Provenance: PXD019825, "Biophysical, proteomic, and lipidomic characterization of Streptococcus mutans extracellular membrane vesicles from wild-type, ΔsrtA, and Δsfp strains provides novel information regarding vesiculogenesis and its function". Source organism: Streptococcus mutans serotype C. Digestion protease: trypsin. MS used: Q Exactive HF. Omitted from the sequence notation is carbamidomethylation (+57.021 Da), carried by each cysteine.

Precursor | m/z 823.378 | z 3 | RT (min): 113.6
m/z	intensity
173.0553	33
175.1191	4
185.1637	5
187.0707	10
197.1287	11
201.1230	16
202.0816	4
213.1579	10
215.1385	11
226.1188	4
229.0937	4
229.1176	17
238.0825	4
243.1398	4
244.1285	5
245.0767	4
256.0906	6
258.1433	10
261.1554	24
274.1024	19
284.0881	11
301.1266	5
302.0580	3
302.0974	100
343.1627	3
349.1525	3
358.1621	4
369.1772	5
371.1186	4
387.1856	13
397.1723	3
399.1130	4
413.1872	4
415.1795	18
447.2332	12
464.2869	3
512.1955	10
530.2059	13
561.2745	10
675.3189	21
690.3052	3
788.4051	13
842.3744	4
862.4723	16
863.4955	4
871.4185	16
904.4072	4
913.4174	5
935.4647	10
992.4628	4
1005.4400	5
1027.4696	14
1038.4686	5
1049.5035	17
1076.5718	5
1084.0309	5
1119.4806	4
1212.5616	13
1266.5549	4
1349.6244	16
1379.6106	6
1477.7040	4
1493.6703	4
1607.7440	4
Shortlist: {"N[+0.9840]GEIDINSFQHYNFLNNWNK": "99%"}
PTMs: deamidation on N1
Molecular formula: C111H154N30O35
Intensity explained: 72%
Backbone bonds with an ion: 15 of 19
Order not shown by the fragments: N1-G2, N7-F9, N19-K20
Ion assignments: y2 261.16; y3 447.23; y4 561.27; y5 675.32; y6 788.41; y7 935.46; y8 1049.50; y9 1212.56; y10 1349.62; y11 1477.70; y14^2 913.42; y16^2 1027.47; y17^2 1084.03; b2 173.06; b3 302.10; b4 415.18; b5 530.21; b10 1119.48; y2-17 244.13; y12-17 1607.74; y14-18^2 904.41; b3-18 284.09; b4-18 397.17; b5-18 512.20; a3 274.10; a4 387.19; int GE 187.07; int ID-28 201.12; int NS 202.08; int NN 229.09; int ID 229.12; int HY 301.13; int FQH 413.19